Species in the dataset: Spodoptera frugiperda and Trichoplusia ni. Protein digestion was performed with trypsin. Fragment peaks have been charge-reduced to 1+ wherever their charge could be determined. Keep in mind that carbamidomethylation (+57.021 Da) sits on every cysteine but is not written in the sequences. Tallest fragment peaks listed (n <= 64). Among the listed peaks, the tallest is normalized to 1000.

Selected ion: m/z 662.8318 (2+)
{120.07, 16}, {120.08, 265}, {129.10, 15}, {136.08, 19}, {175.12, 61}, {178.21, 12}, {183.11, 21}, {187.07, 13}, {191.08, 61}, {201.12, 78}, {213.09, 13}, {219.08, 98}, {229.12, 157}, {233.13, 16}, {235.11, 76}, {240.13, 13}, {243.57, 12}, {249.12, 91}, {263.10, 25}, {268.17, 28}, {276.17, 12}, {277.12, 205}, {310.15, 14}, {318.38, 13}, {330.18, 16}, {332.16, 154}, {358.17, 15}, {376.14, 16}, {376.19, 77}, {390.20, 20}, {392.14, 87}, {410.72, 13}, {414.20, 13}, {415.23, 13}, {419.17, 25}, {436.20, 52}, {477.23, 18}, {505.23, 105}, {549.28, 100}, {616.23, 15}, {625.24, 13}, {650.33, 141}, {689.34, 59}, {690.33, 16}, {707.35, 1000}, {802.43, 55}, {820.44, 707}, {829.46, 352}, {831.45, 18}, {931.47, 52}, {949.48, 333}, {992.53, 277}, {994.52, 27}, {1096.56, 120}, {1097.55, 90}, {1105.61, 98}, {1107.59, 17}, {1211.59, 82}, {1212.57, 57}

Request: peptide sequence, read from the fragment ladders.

A precursor at m/z 662.8318 with charge 2+ means a neutral mass of 1323.649 Da.

y ions: C-terminus first, starting mass water plus a proton (19.018):
y1 175.12: +156.10 = R
y2 276.17: +101.05 = T
y3 436.20: +160.03 = C(+57.02)
y4 549.28: +113.08 = L/I
y5 650.33: +101.05 = T
y6 707.35: +57.02 = G
y7 820.44: +113.09 = L/I
y8 949.48: +129.04 = E
y9 1096.56: +147.08 = F
y10 1211.59: +115.03 = D
What is left from the last y ion to MH+: 113.07 = L/I

b ladder from the N-terminus, baseline proton = 1.007:
b2 229.12: +228.11 = a gap that may be D + L/I, or E + V, or M + P (this step gives no order)
b3 376.19: +147.07 = F
b4 505.23: +129.04 = E

The matching peptide is LDFELGTLCTR; 1323.649 Da is its calculated mass. Note that the steps do not separate L from I.

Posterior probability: 99%
Assignments: y6 707.35, y7 820.44, y8 949.48, immonium F 120.08, internal FE 277.12, b2 229.12, y5 650.33, y9 1096.56, b4 505.23, y4 549.28, internal FE-28 249.12, internal DFE 392.14, y10 1211.59, a2 201.12, b3 376.19, internal DF-28 235.11, y1 175.12, y6-18 689.34, y7-18 802.43, y8-18 931.47, y3 436.20, y3-17 419.17, internal DF 263.10, internal FEL 390.20, a4 477.23, y6-17 690.33, b3-18 358.17, y7^2 410.72, y2 276.17